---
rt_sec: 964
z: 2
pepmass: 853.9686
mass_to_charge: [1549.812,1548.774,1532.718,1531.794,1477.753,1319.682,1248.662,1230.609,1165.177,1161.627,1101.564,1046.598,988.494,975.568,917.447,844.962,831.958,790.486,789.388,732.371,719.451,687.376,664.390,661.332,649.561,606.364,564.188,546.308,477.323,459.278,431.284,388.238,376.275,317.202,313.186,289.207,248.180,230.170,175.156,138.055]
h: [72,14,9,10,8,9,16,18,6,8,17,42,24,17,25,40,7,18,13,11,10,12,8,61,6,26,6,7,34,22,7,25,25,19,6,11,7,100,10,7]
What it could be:
#1 (+229.16)-SAASDAGQALETK(+229.16) | 99%
Mods: a TMT 6/10/11-plex tag on the N-terminus and a TMT 6/10/11-plex tag on K13; Molecular formula: C66[13C]8H125N17[15N]2O26; Calculated monoisotopic mass: 1705.9252 Da; Share of listed intensity explained: 77%; Bond coverage: 12 of 12; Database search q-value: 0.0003; Taxon: Gallus gallus; Observed mass: 1705.923 Da
Peaks accounted for:
ion	m/z
whole tag	230.170
a1	289.207
QAL internal	313.186
b1	317.202
y1	376.275
b2	388.238
a3	431.284
b3	459.278
y2	477.323
b4	546.308
y3	606.364
b5	661.332
y4	719.451
b6	732.371
b7	789.388
y5	790.486
parent-H2O 2+	844.962
b8	917.447
y7	975.568
b9	988.494
y8	1046.598
b10	1101.564
y9	1161.627
b11	1230.609
y10	1248.662
y11	1319.682

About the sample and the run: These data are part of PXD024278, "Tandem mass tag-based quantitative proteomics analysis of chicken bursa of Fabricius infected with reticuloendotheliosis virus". The sample was prepared from Gallus gallus. The study examines how reticuloendotheliosis virus infection changes the proteome of the chicken bursa of Fabricius over time. Uninfected control chickens were compared with chickens 7, 14, 21 and 28 days after intraperitoneal infection, three chickens per group, using TMT labelling with all groups pooled in each multiplexed set. The sample: strain: specific-pathogen-free chicken; material: bursa of Fabricius; fraction: 5. Digestion protease: trypsin. Spectra were recorded on Q Exactive Plus using HCD fragmentation.